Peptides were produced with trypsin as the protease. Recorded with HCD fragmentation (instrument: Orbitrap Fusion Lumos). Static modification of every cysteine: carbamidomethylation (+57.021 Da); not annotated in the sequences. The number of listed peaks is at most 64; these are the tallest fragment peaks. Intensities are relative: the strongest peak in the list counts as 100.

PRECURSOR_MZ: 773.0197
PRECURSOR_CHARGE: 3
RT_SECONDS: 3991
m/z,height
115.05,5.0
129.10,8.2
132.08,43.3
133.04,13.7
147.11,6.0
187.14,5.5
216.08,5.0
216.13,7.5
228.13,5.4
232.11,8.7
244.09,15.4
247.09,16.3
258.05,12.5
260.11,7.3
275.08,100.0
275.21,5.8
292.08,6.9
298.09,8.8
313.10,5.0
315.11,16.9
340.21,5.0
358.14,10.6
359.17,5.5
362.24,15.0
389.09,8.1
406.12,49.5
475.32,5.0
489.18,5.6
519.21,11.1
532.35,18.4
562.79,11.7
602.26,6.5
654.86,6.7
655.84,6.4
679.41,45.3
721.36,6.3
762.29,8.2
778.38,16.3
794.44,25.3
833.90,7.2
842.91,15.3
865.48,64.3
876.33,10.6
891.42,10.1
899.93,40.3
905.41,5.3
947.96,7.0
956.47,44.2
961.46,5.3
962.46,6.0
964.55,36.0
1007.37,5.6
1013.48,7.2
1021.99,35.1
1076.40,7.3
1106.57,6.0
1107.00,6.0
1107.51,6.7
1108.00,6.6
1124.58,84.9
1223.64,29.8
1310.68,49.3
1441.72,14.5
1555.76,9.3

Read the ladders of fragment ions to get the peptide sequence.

At charge 3+, a precursor m/z of 773.0197 gives a neutral mass of 2316.037 Da.

From a start of water plus a proton (19.018), the y ions read from the C-terminal end:
y1 147.11: +128.09 = K
y2 275.21: +128.10 = K
y3 362.24: +87.03 = S
y4 475.32: +113.08 = L/I
y5 532.35: +57.03 = G
y6 679.41: +147.06 = F
y7 794.44: +115.03 = D
y8 865.48: +71.04 = A
y9 964.55: +99.07 = V
y10 1124.58: +160.03 = C(+57.02)
y11 1223.64: +99.06 = V
y12 1310.68: +87.04 = S
y13 1441.72: +131.04 = M
y14 1555.76: +114.04 = N
End of the y ladder to MH+: 761.28 = an unassigned stretch

b series | from N-terminus | start H+ (1.007):
b2 275.08: +274.07 = a gap (could be C(+57.02) + N, in either order)
b3 406.12: +131.04 = M
b4 519.21: +113.09 = L/I
b6 762.29: +243.08 = a gap (could be D + Q, or E + N, in either order)
b7 876.33: +114.04 = N
b8 1007.37: +131.04 = M

So far the sequence reads [gap 274.07]ML[gap 243.08]NMSVCVADFGLSKK, with masses in place of the unread parts. Leu and Ile weigh the same, so both are written L.

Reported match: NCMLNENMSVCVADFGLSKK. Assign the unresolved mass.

Gap 274.07 -> NC[Carbamidomethyl] (274.074)
Gap 243.08 -> NE (243.086)
Whole peptide: calculated 2316.037 Da, measured 2316.037.

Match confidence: very high
What each peak is: y1 (147.11) | y2 (275.21) | y3 (362.24) | y4 (475.32) | y5 (532.35) | y6 (679.41) | y6(2+) (340.21) | y7 (794.44) | y8 (865.48) | y9 (964.55) | y10 (1124.58) | y10(2+) (562.79) | y11 (1223.64) | y12 (1310.68) | y12(2+) (655.84) | y13 (1441.72) | y13(2+) (721.36) | y14 (1555.76) | y14(2+) (778.38) | y15(2+) (842.91) | y16(2+) (899.93) | y17(2+) (956.47) | y18(2+) (1021.99) | b2 (275.08) | b3 (406.12) | b4 (519.21) | b6 (762.29) | b7 (876.33) | b8 (1007.37) | y1-H2O (129.10) | y10-H2O (1106.57) | y15-H2O(2+) (833.90) | y16-NH3(2+) (891.42) | y17-NH3(2+) (947.96) | y18-NH3(2+) (1013.48) | b2-NH3 (258.05) | b3-NH3 (389.09) | b9-H2O (1076.40) | a2 (247.09) | int. SK (216.13) | int. LN (228.13) | int. VC-CO (232.11) | int. NE (244.09) | int. VC (260.11) | int. CM (292.08) | int. NEN (358.14) | int. MLN (359.17) | int. NENM (489.18) | imm. C(cam) (133.04)